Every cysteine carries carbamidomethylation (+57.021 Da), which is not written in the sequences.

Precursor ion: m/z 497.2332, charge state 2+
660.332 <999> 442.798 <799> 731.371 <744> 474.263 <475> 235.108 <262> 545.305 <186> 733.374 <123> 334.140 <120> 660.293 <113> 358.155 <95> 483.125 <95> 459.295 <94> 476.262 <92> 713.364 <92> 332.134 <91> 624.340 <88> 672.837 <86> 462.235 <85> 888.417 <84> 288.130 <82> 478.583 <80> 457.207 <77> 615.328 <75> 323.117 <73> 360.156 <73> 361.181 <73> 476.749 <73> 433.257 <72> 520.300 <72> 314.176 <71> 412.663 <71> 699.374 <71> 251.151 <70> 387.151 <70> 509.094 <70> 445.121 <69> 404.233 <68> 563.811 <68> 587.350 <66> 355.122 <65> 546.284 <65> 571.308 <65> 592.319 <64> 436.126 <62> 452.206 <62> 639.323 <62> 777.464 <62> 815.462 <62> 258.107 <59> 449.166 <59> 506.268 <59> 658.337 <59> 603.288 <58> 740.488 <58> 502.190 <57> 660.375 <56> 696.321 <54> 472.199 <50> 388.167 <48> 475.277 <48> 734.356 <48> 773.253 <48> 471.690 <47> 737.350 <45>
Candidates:
#1 DFADAIEGR | 0.85
#2 DFADAVEAR | 0.10
The fragments do not clearly separate these candidates.
Modifications: none; Elemental formula: C42H64N12O16; Precursor mass error: -4.5 ppm; Cleavages seen: 5 of 8; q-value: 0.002; Species: Caulobacter vibrioides; Neutral mass: 992.452 Da; Residues whose order the peaks leave open: D1-F2, E7-R9
Fragment assignments for the first candidate:
235.108	a2
258.107	internal-ADA
334.140	b3
361.181	y3
449.166	b4
474.263	y4
502.190	b5-H2O
545.305	y5
660.332	y6
713.364	y7-H2O
731.371	y7

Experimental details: The material is from Caulobacter vibrioides NA1000. Sample conditions: strain: NA1000; material: whole cells. The proteins were cleaved with trypsin. Spectrometer: timsTOF Pro.